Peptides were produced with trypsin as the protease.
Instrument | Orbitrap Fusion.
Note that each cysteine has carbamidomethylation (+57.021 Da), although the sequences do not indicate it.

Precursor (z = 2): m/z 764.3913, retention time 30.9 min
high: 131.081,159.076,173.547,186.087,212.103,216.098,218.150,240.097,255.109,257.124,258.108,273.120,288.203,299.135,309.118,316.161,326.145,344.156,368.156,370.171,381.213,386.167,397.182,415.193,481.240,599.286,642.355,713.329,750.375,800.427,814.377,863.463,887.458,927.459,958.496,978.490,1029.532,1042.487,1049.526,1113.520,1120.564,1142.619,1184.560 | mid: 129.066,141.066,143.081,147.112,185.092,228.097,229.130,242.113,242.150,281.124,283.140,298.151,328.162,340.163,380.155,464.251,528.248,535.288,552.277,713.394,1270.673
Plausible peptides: {"EQQLAASSAPAADLR": "99%"}
Mods: none
Elemental formula: C63H106N20O24
Monoisotopic mass: 1526.7689 Da
Explained intensity: 34%
Backbone bonds with an ion: 9 of 14
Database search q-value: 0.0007
Matched peaks:
ion	m/z
y9	887.46
y10	958.50
b3-H2O	368.16
y11	1029.53
y2	288.20
b2-H2O	240.10
y8	800.43
y6	642.36
y12	1142.62
b2	258.11
b3	386.17
b4-H2O	481.24
y7	713.39
b5-H2O	552.28
y13	1270.67